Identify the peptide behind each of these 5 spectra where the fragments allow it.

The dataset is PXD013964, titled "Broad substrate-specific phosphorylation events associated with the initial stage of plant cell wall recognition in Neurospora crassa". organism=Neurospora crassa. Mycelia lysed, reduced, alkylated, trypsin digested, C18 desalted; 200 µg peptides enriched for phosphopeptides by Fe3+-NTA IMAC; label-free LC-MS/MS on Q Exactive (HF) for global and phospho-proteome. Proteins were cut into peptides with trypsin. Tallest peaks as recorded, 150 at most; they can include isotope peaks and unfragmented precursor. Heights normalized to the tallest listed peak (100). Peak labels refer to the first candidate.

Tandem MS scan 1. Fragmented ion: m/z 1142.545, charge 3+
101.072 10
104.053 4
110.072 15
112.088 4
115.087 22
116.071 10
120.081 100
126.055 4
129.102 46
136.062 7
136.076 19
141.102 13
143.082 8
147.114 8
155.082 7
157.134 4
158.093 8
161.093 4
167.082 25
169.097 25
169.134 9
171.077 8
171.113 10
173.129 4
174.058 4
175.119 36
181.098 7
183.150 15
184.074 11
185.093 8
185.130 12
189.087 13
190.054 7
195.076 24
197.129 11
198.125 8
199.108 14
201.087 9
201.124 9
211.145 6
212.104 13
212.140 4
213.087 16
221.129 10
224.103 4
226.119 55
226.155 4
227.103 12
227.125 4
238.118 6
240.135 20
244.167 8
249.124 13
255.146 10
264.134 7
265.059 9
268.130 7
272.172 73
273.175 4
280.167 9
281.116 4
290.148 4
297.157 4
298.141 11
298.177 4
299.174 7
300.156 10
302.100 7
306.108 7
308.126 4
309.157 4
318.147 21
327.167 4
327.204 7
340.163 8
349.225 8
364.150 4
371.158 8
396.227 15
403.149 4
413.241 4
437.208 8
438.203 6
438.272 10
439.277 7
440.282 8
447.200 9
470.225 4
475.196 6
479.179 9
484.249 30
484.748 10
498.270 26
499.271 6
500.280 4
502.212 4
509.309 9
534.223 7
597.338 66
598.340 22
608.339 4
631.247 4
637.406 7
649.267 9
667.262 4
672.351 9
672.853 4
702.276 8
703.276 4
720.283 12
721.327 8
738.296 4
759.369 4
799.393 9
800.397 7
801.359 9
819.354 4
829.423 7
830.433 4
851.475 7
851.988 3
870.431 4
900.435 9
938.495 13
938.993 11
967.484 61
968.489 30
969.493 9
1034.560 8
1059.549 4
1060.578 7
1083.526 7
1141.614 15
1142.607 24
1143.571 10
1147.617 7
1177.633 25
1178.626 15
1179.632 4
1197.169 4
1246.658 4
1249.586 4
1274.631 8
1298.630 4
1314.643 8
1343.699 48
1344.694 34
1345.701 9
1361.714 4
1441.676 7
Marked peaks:
- 175.12: y_1
- 272.17: y_2
- 498.27: y_4
- 597.34: y_5
- 299.17: y_5²⁺
- 799.39: y_7
- 870.43: y_8
- 967.48: y_9
- 484.25: y_9²⁺
- 1177.63: y_11
- 1441.68: y_13
- 721.33: y_13²⁺
- 189.09: b_2
- 437.21: b_4
- 667.26: b_6
- 738.30: b_7
- 1249.59: b_12
- 158.09: y_1-NH3
- 255.15: y_2-NH3
- 1246.66: y_12-H3PO4
- 1343.70: y_13-H3PO4
- 672.35: y_13-H3PO4²⁺
- 171.08: b_2-H2O
- 318.15: b_3-H2O
- 534.22: b_5-H2O
- 720.28: b_7-H2O
- 819.35: b_8-H2O
- 161.09: a_2
- 141.10: int(PA-CO)
- 157.13: int(AL-CO)
- 169.10: int(PA)
- 169.13: int(VP-CO)
- 171.11: int(AV)
- 181.10: int(PT-H2O)
- 183.15: int(IP-CO)
- 185.13: int(AL)
- 197.13: int(VP)
- 199.11: int(PT)
- 201.09: int(EA)
- 211.15: int(IP)
- 221.13: int(TF-CO)
- 227.10: int(PE)
- 249.12: int(TF)
- 265.06: int(S(+79.97)P)
- 300.16: int(VEA)
- 302.10: int(DDA)
- 327.20: int(PTK)
- 364.15: int(FTD)
- 371.16: int(PASD)
- 403.15: int(TDDA)
- 413.24: int(VEAL)
- 470.23: int(PASDV)
- 475.20: int(IPS(+79.97)P)
- 479.18: int(FTDD)
- 112.09: immonium R-NH3
- 120.08: immonium F
- 273.18: y_2+i
- 484.75: y_9²⁺+i
- 499.27: y_4+i
- 598.34: y_5+i
- 672.85: y_13-H3PO4²⁺+i
- 800.40: y_7+i
- 968.49: y_9+i
- 969.49: y_9+2i
- 1344.69: y_13-H3PO4+i
- 1345.70: y_13-H3PO4+2i
Top candidate: STFTDDAVVEALKS(+79.97)PTKIPS(+79.97)PLPASDVPEPR via the M+1 peak [75%]; else STFTDDAVVEALKSPT(+79.97)KIPS(+79.97)PLPASDVPEPR via the M+1 peak [15%]

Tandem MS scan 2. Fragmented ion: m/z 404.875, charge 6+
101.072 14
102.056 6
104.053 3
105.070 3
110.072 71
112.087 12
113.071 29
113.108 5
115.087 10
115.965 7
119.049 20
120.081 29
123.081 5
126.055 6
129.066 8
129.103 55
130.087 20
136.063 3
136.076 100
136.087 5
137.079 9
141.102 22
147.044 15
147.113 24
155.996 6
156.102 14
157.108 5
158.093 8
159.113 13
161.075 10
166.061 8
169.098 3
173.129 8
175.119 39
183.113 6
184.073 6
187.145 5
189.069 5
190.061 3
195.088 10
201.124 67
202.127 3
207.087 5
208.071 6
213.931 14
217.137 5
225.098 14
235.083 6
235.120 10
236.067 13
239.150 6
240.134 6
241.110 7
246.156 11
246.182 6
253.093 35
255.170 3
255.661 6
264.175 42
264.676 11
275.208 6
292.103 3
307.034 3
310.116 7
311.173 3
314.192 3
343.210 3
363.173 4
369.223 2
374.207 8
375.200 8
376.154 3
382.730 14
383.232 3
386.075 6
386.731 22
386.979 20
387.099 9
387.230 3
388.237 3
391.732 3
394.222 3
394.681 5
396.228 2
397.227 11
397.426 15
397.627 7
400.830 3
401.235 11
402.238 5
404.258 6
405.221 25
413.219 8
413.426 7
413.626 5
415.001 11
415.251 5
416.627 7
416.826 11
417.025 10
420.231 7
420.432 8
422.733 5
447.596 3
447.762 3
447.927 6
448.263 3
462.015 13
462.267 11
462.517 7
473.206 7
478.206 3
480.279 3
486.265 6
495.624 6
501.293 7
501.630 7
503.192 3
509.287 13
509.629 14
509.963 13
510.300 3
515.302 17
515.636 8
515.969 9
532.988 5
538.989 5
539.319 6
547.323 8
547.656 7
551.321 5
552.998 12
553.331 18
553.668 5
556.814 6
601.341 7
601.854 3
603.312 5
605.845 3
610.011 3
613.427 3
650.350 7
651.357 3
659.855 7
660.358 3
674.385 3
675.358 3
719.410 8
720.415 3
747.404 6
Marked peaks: none made
Top candidate: none found

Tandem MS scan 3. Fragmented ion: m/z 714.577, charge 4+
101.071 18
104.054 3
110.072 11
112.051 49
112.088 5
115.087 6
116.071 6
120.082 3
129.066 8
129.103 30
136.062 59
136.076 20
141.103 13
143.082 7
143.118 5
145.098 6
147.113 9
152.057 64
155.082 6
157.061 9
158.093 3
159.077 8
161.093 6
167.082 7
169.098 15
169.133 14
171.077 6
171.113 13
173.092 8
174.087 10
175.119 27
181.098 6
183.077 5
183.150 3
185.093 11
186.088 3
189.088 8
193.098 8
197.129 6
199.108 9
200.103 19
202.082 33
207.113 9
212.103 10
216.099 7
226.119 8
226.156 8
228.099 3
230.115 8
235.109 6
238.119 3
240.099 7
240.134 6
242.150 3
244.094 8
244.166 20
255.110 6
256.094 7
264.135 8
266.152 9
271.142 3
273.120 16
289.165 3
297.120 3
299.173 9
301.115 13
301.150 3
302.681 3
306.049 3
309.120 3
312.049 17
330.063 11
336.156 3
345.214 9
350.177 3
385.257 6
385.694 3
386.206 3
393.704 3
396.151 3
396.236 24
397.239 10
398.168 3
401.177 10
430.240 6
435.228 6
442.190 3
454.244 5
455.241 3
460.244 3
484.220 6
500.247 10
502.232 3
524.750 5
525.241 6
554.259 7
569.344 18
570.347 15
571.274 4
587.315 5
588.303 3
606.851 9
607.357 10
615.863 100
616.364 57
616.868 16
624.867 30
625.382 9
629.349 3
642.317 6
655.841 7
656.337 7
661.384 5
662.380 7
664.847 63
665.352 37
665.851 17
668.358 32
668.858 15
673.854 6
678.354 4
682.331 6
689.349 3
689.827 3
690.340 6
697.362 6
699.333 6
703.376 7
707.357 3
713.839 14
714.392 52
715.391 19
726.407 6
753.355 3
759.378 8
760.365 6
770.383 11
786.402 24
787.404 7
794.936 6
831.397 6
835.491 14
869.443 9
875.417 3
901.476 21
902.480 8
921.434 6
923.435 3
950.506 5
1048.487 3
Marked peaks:
- 147.11: y_1
- 244.17: y_2
- 345.21: y_3
- 460.24: y_4
- 588.30: y_5
- 689.35: y_6
- 786.40: y_7
- 393.70: y_7²⁺
- 202.08: b_2
- 273.12: b_3
- 401.18: b_4
- 500.25: b_5
- 699.33: b_7
- 770.38: b_8
- 869.44: b_9
- 129.10: y_1-H2O
- 226.16: y_2-H2O
- 435.23: y_8-H3PO4²⁺
- 255.11: b_3-H2O
- 256.09: b_3-NH3
- 554.26: b_6-NH3
- 753.36: b_8-NH3
- 174.09: a_2
- 689.83: precursor-H3PO4⁴⁺
- 101.07: immonium Q
- 787.40: y_7+i
Top candidate: NSAQVAQAVSNASAAQTNSST(+79.97)PTQDTPK via the M+1 peak [30%]; else NSAQVAQAVSNASAAQTNSS(+79.97)TPTQDTPK via the M+1 peak [15%]; else NSAQVAQAVSNASAAQTNS(+79.97)STPTQDTPK via the M+1 peak [10%]; else NSAQVAQAVSNAS(+79.97)AAQTNSSTPTQDTPK via the M+1 peak [10%]; else none of these [35%]

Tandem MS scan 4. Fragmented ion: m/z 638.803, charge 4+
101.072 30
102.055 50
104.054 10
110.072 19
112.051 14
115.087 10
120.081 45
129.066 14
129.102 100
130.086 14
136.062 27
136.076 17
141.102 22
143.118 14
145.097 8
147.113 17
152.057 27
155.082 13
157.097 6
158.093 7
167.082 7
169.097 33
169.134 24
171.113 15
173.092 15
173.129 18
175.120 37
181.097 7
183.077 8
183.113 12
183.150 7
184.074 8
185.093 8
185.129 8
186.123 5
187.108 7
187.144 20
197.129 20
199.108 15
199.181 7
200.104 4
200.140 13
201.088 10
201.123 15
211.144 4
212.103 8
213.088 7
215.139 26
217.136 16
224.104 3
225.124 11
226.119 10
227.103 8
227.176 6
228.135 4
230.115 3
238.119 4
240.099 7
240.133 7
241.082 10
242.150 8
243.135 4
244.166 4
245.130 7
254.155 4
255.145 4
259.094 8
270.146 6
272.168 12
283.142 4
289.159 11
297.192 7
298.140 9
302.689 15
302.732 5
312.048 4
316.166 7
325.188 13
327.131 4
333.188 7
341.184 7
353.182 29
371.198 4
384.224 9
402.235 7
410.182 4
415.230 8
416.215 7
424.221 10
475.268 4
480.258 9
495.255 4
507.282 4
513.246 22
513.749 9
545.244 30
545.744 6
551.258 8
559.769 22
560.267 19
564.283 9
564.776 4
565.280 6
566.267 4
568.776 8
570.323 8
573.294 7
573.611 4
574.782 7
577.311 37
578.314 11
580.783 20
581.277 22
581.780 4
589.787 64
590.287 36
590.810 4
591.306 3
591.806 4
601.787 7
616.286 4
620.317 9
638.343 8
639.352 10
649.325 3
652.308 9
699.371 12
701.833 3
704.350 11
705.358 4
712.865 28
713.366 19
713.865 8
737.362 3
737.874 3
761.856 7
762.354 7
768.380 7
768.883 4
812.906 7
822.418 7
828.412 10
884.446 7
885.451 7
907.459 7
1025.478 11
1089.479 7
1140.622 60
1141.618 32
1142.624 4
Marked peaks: none made
Top candidate: unassigned

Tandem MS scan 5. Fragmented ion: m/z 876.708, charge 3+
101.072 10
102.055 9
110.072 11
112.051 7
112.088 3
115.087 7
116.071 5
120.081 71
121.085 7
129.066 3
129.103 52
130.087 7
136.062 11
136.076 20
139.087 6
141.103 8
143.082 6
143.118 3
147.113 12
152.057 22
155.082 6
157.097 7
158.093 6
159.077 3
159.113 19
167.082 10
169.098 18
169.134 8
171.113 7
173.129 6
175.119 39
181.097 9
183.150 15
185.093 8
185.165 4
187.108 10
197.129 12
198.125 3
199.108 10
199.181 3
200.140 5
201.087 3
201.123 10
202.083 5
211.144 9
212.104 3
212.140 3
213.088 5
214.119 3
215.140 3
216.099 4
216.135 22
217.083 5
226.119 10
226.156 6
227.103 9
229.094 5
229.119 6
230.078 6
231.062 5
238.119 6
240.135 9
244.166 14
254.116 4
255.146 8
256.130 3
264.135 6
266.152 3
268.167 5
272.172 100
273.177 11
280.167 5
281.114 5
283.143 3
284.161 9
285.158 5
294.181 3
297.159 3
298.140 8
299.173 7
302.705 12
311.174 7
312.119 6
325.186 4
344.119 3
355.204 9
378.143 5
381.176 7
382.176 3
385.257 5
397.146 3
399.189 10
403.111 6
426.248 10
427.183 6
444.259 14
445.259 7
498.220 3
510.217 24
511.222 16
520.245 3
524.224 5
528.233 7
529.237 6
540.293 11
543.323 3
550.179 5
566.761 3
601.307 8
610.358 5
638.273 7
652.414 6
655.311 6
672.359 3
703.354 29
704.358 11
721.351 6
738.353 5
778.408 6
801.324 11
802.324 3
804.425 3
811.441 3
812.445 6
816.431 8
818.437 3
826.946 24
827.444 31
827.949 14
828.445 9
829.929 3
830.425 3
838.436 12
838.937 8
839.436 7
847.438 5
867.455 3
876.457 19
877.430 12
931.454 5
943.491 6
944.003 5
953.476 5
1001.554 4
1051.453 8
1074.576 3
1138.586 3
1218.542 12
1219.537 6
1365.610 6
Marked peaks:
- 175.12: y_1
- 272.17: y_2
- 524.22: y_4
- 638.27: y_5
- 801.32: y_6
- 216.14: b_2
- 397.15: b_3
- 1051.45: b_9
- 158.09: y_1-NH3
- 255.15: y_2-NH3
- 426.25: y_4-H3PO4
- 540.29: y_5-H3PO4
- 703.35: y_6-H3PO4
- 816.43: y_7-H3PO4
- 931.45: y_8-H3PO4
- 1218.54: y_11-H3PO4
- 1365.61: y_12-H3PO4
- 198.13: b_2-H2O
- 199.11: b_2-NH3
- 299.17: b_3-H3PO4
- 610.36: b_6-H3PO4
- 953.48: b_9-H3PO4
- 344.12: int(DNN)
- 403.11: int(GDDD)
- 112.09: immonium R-NH3
- 120.08: immonium F
- 136.08: immonium Y
- 121.09: immonium F+i
- 273.18: y_2+i
- 704.36: y_6-H3PO4+i
- 802.32: y_6+i
- 1219.54: y_11-H3PO4+i
Top candidate: SKT(+79.97)PTLDNNLFGDDDIYNAT(+79.97)PR via the M+1 peak [85%]; else SKTPT(+79.97)LDNNLFGDDDIYNAT(+79.97)PR via the M+1 peak [15%]
Mods: phosphorylation on T3 and phosphorylation on T20; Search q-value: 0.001